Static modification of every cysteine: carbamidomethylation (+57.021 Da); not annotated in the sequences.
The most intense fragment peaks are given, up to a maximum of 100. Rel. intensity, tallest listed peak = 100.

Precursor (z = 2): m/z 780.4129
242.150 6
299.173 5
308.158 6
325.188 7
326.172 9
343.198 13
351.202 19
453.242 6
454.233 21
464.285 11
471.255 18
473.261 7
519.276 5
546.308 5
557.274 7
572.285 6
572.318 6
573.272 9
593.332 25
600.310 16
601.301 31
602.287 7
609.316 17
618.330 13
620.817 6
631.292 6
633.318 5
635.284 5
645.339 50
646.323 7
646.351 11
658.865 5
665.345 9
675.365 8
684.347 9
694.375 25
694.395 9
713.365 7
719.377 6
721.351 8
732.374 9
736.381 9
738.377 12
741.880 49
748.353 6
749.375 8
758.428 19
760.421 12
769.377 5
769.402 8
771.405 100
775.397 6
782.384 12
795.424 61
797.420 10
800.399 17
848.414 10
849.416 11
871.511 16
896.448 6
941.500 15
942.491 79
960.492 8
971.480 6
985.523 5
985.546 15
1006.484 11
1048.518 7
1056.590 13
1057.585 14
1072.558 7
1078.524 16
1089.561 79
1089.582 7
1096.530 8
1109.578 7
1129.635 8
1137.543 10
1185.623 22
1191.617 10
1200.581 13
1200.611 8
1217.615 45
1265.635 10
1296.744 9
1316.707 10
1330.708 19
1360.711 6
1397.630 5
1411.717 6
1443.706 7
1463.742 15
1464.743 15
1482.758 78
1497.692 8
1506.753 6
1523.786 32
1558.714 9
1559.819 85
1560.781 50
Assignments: 351.20 (y3+); 464.29 (y4+); 593.33 (y5+); 694.38 (y6+); 795.42 (y7+); 942.49 (y8+); 1089.56 (y9+); 1217.62 (y10+); 609.32 (y10++); 1330.71 (y11+); 343.20 (b3+); 471.26 (b4+); 618.33 (b5+); 1096.53 (b9+); 1200.58 (y10-NH3+); 325.19 (b3-H2O+); 326.17 (b3-NH3+); 453.24 (b4-H2O+); 454.23 (b4-NH3+); 600.31 (b5-H2O+); 601.30 (b5-NH3+); 849.42 (b7-NH3+); 1078.52 (b9-H2O+); 1191.62 (b10-H2O+); 771.41 (prec-H2O++); 1559.82 (prec+); 242.15 (IQ internal)
Best match: QTIQFFTTELFGK
Confidence: 99%
Formula: C74H110N16O21
Calculated monoisotopic mass: 1558.8031 Da
Precursor error: +5.2 ppm
Explained intensity: 47%
Cleavages seen: 9 of 12
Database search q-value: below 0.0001
Protein: Phenylalanine--tRNA ligase alpha subunit (pheS, A0A3M7TI50)
Observed mass: 1558.811 Da
Order not shown by the fragments: Q1-T2, F11-K13

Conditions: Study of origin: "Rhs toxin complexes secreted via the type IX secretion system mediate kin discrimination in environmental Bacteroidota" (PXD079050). The sample comes from Chryseobacterium nematophagum. Recorded for this sample: material: culture supernatant (secreted proteins); time: overnight culture; extract: TCA precipitation. Digest: trypsin. MS instrument: timsTOF HT.